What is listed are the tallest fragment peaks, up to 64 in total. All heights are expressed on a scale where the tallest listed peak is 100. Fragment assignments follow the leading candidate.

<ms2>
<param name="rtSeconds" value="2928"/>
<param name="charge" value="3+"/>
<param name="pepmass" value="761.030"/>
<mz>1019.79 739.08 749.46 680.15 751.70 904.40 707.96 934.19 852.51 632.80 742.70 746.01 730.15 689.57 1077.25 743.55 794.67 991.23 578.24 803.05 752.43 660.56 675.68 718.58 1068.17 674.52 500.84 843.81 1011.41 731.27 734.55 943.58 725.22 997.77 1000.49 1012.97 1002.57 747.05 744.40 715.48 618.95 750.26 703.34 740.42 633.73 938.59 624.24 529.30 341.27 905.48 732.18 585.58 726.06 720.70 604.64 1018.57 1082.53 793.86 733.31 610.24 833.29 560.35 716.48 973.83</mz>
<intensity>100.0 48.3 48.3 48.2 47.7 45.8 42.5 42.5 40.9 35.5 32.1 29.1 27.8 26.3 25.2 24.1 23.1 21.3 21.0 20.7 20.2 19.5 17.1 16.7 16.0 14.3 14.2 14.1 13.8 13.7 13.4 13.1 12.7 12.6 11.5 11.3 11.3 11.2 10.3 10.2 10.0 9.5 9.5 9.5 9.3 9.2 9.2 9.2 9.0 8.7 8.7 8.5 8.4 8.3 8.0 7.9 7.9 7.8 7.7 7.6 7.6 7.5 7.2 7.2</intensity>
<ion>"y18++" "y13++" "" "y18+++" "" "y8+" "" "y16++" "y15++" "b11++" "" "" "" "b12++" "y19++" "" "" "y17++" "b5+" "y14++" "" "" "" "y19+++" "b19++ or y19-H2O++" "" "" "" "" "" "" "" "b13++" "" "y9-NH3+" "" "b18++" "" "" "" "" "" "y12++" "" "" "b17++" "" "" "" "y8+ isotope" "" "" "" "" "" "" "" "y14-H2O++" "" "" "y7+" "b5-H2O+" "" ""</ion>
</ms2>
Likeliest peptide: [+57.0215]-ADGNYVQAHNHIAALNEQMK
Posterior probability: 65%
Other contenders: AD[+57.0215]GNYVQAHNHIAALNEQMK (15%)
Positional isomers that this scan does not fully resolve.
Observed mass: 2280.068 Da

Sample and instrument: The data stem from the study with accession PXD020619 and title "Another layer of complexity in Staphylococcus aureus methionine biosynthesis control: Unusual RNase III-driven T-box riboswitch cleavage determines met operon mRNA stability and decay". Sample source (organism): Staphylococcus aureus subsp. aureus str. Newman. Recorded for this sample: strain: Newman; material: cells; medium: chemically defined medium without methionine; treatment: methionine addition after methionine deprivation; dose: 10 mM methionine; time: 240 min after methionine addition; method: Orbitrap Elite, label-free. Protease for the digest: trypsin. Precursor fragmentation: CID. Fragment masses are of low resolution, good to about 0.5 m/z.